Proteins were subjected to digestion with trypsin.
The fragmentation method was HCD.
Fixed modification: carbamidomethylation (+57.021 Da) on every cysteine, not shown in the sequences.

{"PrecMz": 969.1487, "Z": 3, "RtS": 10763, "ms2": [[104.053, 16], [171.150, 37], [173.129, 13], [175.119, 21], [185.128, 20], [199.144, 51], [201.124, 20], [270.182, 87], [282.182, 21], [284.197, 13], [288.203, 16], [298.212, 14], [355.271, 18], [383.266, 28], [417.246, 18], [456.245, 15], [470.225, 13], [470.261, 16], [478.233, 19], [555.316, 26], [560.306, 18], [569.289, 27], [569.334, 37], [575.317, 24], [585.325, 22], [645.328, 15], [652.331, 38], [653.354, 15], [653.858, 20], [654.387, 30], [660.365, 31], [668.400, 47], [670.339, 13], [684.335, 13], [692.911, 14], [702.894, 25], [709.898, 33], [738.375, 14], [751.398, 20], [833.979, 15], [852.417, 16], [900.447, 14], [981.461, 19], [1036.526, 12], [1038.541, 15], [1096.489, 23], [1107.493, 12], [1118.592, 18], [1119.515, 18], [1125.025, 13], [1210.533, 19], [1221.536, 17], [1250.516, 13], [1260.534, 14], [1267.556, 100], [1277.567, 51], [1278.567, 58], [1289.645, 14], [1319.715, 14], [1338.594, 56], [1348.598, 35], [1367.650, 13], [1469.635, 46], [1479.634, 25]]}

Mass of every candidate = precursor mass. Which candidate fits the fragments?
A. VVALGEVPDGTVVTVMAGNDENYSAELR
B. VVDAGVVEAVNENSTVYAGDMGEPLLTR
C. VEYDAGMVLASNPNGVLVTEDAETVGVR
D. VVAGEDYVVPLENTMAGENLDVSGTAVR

It is A, VVALGEVPDGTVVTVMAGNDENYSAELR. Matched b and y fragment ions: 19 for A, 2 for B, 2 for C and 4 for D.

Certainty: 85%
Alternative assignments: VVALGDVPDGTLVTVMAGNDENYSAELR [15%]
Identified fragments, assuming the first: imm(M) 104.05; a2 171.15; TV-CO internal 173.13; y1 175.12; AL internal 185.13; b2 199.14; TV internal 201.12; b3 270.18; VAL internal 284.20; y2 288.20; a4 355.27; b4 383.27; y3 417.25; PDGTV internal 470.23; b6 569.33; y5 575.32; b7 668.40; y6 738.38; y7 852.42; y8 981.46; b11 1038.54; y9 1096.49; y21++ 1119.52; y10 1210.53; y11 1267.56; b14-H2O 1319.72; y12 1338.59; y13 1469.64